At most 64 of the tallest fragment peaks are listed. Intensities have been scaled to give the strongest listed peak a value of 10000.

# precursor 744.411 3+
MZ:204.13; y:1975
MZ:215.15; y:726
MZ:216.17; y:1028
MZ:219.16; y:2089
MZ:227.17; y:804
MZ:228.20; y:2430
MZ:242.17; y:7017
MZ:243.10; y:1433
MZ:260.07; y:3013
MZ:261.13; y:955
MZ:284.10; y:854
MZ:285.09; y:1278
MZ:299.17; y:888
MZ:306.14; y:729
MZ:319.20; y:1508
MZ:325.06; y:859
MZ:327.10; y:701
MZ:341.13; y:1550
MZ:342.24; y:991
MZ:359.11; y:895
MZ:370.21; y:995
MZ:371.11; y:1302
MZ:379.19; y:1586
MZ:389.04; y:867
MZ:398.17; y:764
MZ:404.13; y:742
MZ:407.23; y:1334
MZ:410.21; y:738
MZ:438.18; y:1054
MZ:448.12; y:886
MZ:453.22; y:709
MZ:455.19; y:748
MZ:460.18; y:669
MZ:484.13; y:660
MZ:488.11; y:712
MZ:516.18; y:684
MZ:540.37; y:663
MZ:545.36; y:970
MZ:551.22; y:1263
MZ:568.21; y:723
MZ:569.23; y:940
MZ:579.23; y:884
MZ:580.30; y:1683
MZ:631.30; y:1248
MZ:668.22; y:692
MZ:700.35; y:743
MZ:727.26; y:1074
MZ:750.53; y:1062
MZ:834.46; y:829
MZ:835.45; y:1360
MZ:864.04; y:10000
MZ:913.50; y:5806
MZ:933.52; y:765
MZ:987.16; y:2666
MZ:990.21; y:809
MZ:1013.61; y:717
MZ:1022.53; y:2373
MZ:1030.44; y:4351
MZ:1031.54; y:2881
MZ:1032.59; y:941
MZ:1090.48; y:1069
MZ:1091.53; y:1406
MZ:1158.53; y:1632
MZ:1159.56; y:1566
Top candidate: TSAFVGGLLNIKPLLQMEDGK
Match confidence: confident
Modifications: none
Theoretical neutral mass: 2230.2031 Da
Explained intensity: 41%
Cleavages seen: 11 of 20
Protein match: DegV domain-containing protein YitS (yitS, P70945)
Position in protein: 178-198
Protein's organism: Bacillus subtilis
Residues whose order the peaks leave open: T1-S2, V5-G6, G7-I11, L14-Q16, G20-K21
Interpreted peaks: 204.13 -> y2; 319.20 -> y3; 448.12 -> y4; 579.23 -> y5; 933.52 -> y8; 1030.44 -> y9; 1158.53 -> y10; 580.30 -> y10++; 835.45 -> y15++; 913.50 -> y17++; 1022.53 -> y19++; 260.07 -> b3; 407.23 -> b4; 242.17 -> b3-H2O; 488.11 -> b5-H2O; 379.19 -> a4; 1031.54 -> y9 13C

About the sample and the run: Source organism: Bacillus subtilis subsp. subtilis NCIB 3610 = ATCC 6051 = DSM 10. enzyme=trypsin. The data were collected using HCD fragmentation. Fragment tolerance: 0.5 m/z.